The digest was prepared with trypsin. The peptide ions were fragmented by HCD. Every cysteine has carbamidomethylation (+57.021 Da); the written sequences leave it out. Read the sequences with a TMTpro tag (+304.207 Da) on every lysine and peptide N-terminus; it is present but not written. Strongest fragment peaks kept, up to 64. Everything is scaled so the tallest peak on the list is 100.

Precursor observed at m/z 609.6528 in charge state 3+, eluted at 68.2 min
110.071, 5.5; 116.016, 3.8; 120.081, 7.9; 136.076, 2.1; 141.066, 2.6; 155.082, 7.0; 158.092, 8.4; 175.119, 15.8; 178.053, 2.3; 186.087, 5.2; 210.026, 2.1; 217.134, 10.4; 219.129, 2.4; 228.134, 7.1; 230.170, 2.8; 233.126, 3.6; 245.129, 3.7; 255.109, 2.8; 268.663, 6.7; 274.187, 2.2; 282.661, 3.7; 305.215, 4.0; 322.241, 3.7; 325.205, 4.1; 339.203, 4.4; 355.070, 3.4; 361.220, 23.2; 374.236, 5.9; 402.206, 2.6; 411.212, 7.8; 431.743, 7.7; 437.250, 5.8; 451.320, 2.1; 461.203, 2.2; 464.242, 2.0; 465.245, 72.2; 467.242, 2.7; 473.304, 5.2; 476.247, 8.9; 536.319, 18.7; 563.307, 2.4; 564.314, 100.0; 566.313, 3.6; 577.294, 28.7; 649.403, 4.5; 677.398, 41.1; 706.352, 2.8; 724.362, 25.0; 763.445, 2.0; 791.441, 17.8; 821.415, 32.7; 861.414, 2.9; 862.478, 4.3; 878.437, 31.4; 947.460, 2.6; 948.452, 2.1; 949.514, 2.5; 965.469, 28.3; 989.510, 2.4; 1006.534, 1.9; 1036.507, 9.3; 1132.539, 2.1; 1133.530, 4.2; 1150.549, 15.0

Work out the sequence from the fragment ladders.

Precursor neutral mass is 1825.937 Da (m/z 609.6528, charge state 3+).

y ladder from the C-terminus, baseline water + proton = 19.018:
y1 175.119: +156.101 = R
y2 274.187: +99.068 = V
y3 361.220: +87.033 = S
y4 476.247: +115.027 = D
y5 577.294: +101.047 = T
y6 724.362: +147.068 = F
y7 821.415: +97.053 = P
y8 878.437: +57.022 = G
y9 965.469: +87.032 = S
y10 1036.507: +71.038 = A
y11 1150.549: +114.042 = N
From the final y ion to the whole peptide (MH+): 676.39 = a gap that this step does not resolve

b series, N-terminal residue first, counted from a proton (1.007):
b1 465.245: +464.238 = C(+57.02) with the terminal +304.21
b2 564.314: +99.069 = V
b3 677.398: +113.084 = L/I
b4 791.441: +114.043 = N
b5 862.478: +71.037 = A
b6 949.514: +87.036 = S
b7 1006.534: +57.020 = G

matched_peptide = CVINASGPFTDSVR; calculated_mass = 1825.932 Da. Caveat: nothing in these steps tells L from I.

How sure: 99%
Peaks accounted for:
imm. F	120.081
internal GP	155.082
y1-NH3	158.092
y1	175.119
internal NA	186.087
internal PF-CO	217.134
internal IN	228.134
internal PF	245.129
y2	274.187
tag ion	305.215
y3	361.220
y7-H2O 2+	402.206
y7 2+	411.212
a1	437.250
internal PFTD	461.203
b1	465.245
y4	476.247
a2	536.319
b2	564.314
y5	577.294
a3	649.403
b3	677.398
y6-H2O	706.352
y6	724.362
a4	763.445
b4	791.441
y7	821.415
y8-NH3	861.414
b5	862.478
y8	878.437
y9-H2O	947.460
b6	949.514
y9	965.469
b7-NH3	989.510
b7	1006.534
y10	1036.507
y11-H2O	1132.539
y11-NH3	1133.530
y11	1150.549